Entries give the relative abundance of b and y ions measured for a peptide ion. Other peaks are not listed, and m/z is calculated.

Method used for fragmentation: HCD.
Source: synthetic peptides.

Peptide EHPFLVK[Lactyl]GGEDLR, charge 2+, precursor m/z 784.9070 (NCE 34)
175.12 ... 117 y1;
267.11 ... 514 b2;
288.20 ... 459 y2;
364.16 ... 36 b3;
403.23 ... 37 y3;
511.23 ... 30 b4;
532.27 ... 9 y4;
589.29 ... 29 y5;
624.31 ... 30 b5;
646.32 ... 205 y6;
651.86 ... 75 y11²⁺;
723.38 ... 22 b6;
846.43 ... 261 y7;
923.50 ... 20 b7;
945.50 ... 227 y8;
1058.58 ... 191 y9;
1205.65 ... 137 y10;
1281.61 ... 15 b11;
1302.71 ... 999 y11

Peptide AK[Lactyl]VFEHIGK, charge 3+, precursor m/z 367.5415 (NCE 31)
147.11 ... 663 y1;
204.13 ... 644 y2;
227.64 ... 200 y4²⁺;
272.16 ... 881 b2;
292.16 ... 79 y5²⁺;
317.22 ... 337 y3;
324.17 ... 134 b5²⁺;
365.70 ... 518 y6²⁺;
371.23 ... 260 b3;
392.70 ... 56 b6²⁺;
415.23 ... 715 y7²⁺;
449.25 ... 28 b7²⁺;
454.28 ... 450 y4;
515.29 ... 217 y8²⁺;
583.32 ... 781 y5;
730.39 ... 999 y6;
784.40 ... 21 b6;
829.46 ... 117 y7

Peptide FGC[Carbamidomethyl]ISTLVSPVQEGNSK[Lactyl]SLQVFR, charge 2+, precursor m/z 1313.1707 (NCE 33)
175.12 ... 354 y1;
1207.64 ... 333 y10;
1336.69 ... 156 y11;
1418.70 ... 265 b13;
1464.74 ... 274 y12;
1660.87 ... 999 y14;
1747.90 ... 999 y15;
1846.97 ... 353 y16

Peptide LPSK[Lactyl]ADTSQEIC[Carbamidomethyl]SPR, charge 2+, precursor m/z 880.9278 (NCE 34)
175.12 ... 666 y1;
211.14 ... 949 b2;
272.17 ... 969 y2;
298.18 ... 454 b3;
359.20 ... 999 y3;
498.29 ... 976 b4;
569.33 ... 580 b5;
684.36 ... 476 b6;
701.83 ... 92 b12²⁺;
785.40 ... 129 b7;
976.45 ... 95 y8;
1129.54 ... 306 b10

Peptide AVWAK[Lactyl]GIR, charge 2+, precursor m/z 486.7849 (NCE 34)
171.11 ... 120 b2;
175.12 ... 165 y1;
273.17 ... 10 y4²⁺;
288.20 ... 21 y2;
308.69 ... 10 y5²⁺;
345.22 ... 213 y3;
357.19 ... 37 b3;
401.73 ... 66 y6²⁺;
428.23 ... 29 b4;
451.27 ... 4 y7²⁺;
545.34 ... 398 y4;
616.38 ... 780 y5;
628.35 ... 13 b5;
802.46 ... 999 y6;
901.53 ... 15 y7

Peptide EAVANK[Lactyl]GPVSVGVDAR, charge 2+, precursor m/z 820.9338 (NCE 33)
175.12 ... 121 y1;
201.09 ... 250 b2;
246.16 ... 474 y2;
300.16 ... 148 b3;
361.18 ... 80 y3;
371.19 ... 38 b4;
450.25 ... 6 y9²⁺;
460.25 ... 11 y4;
485.24 ... 60 b5;
517.27 ... 230 y5;
578.82 ... 14 y11²⁺;
616.34 ... 87 y6;
635.84 ... 7 y12²⁺;
685.35 ... 53 b6;
698.36 ... 28 b14²⁺;
703.37 ... 271 y7;
742.37 ... 17 b7;
802.44 ... 27 y8;
899.49 ... 450 y9;
938.49 ... 47 b9;
956.52 ... 999 y10;
1156.63 ... 228 y11;
1270.68 ... 209 y12;
1341.71 ... 164 y13;
1440.78 ... 9 y14

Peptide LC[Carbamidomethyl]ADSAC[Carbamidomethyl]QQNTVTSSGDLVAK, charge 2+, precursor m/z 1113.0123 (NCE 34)
147.11 ... 478 y1;
218.15 ... 657 y2;
274.12 ... 622 b2;
317.22 ... 499 y3;
345.16 ... 250 b3;
430.30 ... 689 y4;
460.19 ... 239 b4;
545.33 ... 236 y5;
602.35 ... 297 y6;
689.38 ... 424 y7;
776.41 ... 398 y8;
877.46 ... 999 y9;
976.53 ... 416 y10;
1077.58 ... 312 y11;
1191.62 ... 366 y12;
1319.68 ... 465 y13